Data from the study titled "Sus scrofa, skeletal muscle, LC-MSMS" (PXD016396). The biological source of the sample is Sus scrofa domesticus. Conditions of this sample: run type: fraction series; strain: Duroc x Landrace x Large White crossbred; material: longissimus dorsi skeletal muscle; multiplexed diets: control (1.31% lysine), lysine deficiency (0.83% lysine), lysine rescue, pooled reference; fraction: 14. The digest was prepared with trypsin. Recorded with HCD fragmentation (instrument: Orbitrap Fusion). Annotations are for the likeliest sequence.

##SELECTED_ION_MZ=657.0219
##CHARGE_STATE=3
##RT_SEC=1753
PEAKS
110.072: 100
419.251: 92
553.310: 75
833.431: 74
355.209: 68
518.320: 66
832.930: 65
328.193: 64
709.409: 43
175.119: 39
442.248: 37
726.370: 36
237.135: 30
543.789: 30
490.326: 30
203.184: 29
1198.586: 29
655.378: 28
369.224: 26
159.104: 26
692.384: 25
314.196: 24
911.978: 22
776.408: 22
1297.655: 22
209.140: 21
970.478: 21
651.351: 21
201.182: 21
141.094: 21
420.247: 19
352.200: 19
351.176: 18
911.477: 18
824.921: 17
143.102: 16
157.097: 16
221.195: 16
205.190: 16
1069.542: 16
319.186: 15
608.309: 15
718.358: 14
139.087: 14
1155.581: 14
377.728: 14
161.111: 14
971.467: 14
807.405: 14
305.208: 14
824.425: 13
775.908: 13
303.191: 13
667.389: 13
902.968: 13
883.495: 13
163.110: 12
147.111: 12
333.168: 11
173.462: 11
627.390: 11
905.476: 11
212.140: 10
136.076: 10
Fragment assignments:
ion	m/z
imm H	110.072
b(1)	419.251
y(5)	553.310
y(6)++	355.209
b(2)	518.320
b(3)++	328.193
y(6)	709.409
y(1)	175.119
b(5)++	442.248
y(12)++	726.370
VH internal	237.135
y(9)++	543.789
a(2)	490.326
y(10)-NH3	1198.586
b(3)	655.378
y(3)	369.224
y(6)-NH3	692.384
y(13)++ 13C	776.408
y(11)-NH3	1297.655
VH-CO internal	209.140
y(8)-NH3	970.478
p-NH3+++	651.351
y(3)-NH3	352.200
y(9)-NH3	1069.542
b(3)-H2O++	319.186
y(10)++	608.309
b(4)++	377.728
y(7)-NH3	807.405
y(7)	824.425
y(13)++	775.908
b(5)	883.495
a(3)	627.390
imm Y	136.076
Top hit: [iTRAQ8plex]-NVHVEVYDRPSPPR - very strong, 99%
Elemental formula: C80[13C]7H137N26[15N]O25
Calculated monoisotopic mass: 1968.0484 Da
Mass error: -2.3 ppm
Matched intensity: 64%
Cleavages seen: 10 of 13
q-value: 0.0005
Order not fixed by the main ion series: V6-Y7, P10-S11